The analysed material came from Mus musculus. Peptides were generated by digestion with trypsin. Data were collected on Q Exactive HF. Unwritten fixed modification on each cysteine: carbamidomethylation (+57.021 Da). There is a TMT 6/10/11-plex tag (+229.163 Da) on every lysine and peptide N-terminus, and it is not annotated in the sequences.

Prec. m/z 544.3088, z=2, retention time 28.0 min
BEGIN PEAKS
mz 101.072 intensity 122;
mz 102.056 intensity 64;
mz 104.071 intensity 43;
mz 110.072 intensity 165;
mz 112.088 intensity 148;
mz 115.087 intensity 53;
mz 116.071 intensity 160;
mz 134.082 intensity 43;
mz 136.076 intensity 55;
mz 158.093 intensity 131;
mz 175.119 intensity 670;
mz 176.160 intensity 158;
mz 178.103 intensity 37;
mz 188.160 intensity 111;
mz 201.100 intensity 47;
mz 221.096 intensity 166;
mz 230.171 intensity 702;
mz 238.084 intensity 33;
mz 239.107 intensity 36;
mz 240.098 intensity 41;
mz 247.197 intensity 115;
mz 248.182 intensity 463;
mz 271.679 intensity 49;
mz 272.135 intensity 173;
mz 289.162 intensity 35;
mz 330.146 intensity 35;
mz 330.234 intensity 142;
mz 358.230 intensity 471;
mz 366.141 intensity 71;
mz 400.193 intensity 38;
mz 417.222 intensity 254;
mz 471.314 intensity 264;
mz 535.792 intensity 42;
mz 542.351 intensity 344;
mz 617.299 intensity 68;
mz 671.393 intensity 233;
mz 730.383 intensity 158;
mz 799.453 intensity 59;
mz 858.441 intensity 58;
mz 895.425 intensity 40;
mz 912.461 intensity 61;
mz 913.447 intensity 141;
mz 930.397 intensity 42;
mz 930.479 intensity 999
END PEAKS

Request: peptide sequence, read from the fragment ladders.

The precursor at m/z 544.3088, charge 2+, has a neutral mass of 1086.603 Da.

y-ion series, C-terminus onward, starting at 19.018 (water plus a proton):
y1 175.119: +156.101 = R
y2 289.162: +114.043 = N
y3 417.222: +128.060 = Q
y5 617.299: +200.077 = possibly A + E (order not shown)
y6 730.383: +113.084 = L/I
Taking the last y ion from MH+ leaves 357.23 = Q with the terminal +229.16

Beginning at a proton (1.007), read the b ions from the N-terminus:
b1 358.230: +357.223 = Q with the terminal +229.16
b2 471.314: +113.084 = L/I
b3 542.351: +71.037 = A
b4 671.393: +129.042 = E
b5 799.453: +128.060 = Q
The whole peptide (MH+ - H2O) lies 270.15 above the last b ion, matching possibly N + R (order not shown)

The sequence assigned to this spectrum is QLAEQNR, and its computed mass is 1086.598 Da. The masses do not tell L from I, so that choice is not read from the ladders.

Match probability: 99%
Peak annotations:
intact tag: 230.17
y1: 175.12
b1: 358.23
b3: 542.35
b2: 471.31
y3: 417.22
b4: 671.39
y2-NH3: 272.14
y6: 730.38
imm(R-NH3): 112.09
a1: 330.23
y1-NH3: 158.09
imm(Q): 101.07
y5: 617.30
imm(E): 102.06
b5: 799.45
parent-NH3++: 535.79
y3-NH3: 400.19
y2: 289.16